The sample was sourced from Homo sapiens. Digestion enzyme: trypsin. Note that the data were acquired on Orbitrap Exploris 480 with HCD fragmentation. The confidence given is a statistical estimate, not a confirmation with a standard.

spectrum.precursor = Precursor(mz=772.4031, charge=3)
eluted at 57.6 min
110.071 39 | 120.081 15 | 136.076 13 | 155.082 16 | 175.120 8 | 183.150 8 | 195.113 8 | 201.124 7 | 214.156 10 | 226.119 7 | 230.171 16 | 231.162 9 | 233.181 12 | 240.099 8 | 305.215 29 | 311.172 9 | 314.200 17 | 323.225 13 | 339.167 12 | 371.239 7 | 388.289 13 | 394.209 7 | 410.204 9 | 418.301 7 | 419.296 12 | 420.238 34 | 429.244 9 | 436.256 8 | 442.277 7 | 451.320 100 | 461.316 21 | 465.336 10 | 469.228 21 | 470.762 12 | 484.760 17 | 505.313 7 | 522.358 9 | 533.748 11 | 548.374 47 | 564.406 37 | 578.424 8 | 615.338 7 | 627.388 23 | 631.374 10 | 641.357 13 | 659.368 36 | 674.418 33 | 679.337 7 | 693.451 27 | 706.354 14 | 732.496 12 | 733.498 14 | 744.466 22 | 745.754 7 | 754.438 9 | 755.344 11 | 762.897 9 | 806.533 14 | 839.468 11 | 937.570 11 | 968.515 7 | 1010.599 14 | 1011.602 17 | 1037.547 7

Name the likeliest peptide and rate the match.
[+304.2071]-RPS[+79.9663]PDEPMTNLELK[+304.2071] [99%]

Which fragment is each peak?
451.32 [y1], 564.41 [y2], 420.24 [b5-H3PO4²⁺], 305.22 [cleaved tag], 693.45 [y3], 627.39 [b3-H3PO4], 461.32 [b1], 469.23 [b5²⁺], 314.20 [b3-H3PO4²⁺], 484.76 [b6-H3PO4²⁺], 706.35 [b10-H3PO4²⁺], 806.53 [y4], 755.34 [b10²⁺], 839.47 [b5-H3PO4], 533.75 [b6²⁺], 231.16 [b1²⁺], 762.90 [b11-H3PO4²⁺], 968.52 [b6-H3PO4]

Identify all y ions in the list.
y1, y2, y3 and y4.

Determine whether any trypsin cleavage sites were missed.
No missed sites.

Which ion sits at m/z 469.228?
At m/z 469.228 the ion is b5²⁺, which denotes the first 5 residues (RPSPD), charge 2+.

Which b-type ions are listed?
b1, b5, b6 and b10.